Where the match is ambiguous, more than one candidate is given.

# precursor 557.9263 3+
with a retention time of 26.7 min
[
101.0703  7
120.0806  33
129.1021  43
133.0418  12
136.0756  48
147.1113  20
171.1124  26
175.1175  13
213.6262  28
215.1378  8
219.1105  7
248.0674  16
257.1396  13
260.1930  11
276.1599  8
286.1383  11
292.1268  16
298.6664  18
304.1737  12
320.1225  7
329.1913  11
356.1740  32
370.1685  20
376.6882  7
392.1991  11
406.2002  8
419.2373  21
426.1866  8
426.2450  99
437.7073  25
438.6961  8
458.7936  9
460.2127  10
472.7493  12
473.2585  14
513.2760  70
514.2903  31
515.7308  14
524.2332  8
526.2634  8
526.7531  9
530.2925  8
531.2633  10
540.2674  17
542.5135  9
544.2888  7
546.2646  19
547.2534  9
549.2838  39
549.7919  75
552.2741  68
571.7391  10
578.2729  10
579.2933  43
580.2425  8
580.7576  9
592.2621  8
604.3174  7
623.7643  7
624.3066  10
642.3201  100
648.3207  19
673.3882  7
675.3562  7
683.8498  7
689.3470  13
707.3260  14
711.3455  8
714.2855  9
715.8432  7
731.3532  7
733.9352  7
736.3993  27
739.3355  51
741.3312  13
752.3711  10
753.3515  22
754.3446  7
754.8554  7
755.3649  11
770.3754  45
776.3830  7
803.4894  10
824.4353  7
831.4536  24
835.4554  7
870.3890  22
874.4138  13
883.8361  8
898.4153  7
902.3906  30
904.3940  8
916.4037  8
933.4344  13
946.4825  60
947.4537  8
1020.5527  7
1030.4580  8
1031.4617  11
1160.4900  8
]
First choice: FRQFC[Carbamidomethyl]YQESPGPR - secure, 99%
Calculated monoisotopic mass: 1670.7624 Da
Mass error: -3.2 ppm
Share of listed intensity explained: 43%
Precursor neutral mass: 1670.757 Da
Fragment annotation:
Imm-Q	101.0703
Imm-F	120.0806
Imm-C(cam)	133.0418
Imm-Y	136.0756
y_1+	175.1175
y_4++	213.6262
y_5++	257.1396
int YQ	292.1268
b_2+	304.1737
y_3+	329.1913
b_5++	370.1685
y_7-H2O++	376.6882
y_4+	426.2450
y_5+	513.2760
b_7++	515.7308
b_8-NH3++	571.7391
b_4+	579.2933
b_8++	580.2425
int RQFC[Carbamidomethyl]	592.2621
b_9++	623.7643
y_6-H2O+	624.3066
y_6+	642.3201
b_5+	739.3355
y_7-H2O+	752.3711
y_7-NH3+	753.3515
y_12-NH3++	754.3446
y_7+	770.3754
b_6+	902.3906
y_8-NH3+	916.4037
y_8+	933.4344
b_7+	1030.4580

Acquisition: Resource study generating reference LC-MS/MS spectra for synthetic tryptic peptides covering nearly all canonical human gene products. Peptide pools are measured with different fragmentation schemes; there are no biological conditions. Fragmentation technique: HCD. Material: synthetic peptides.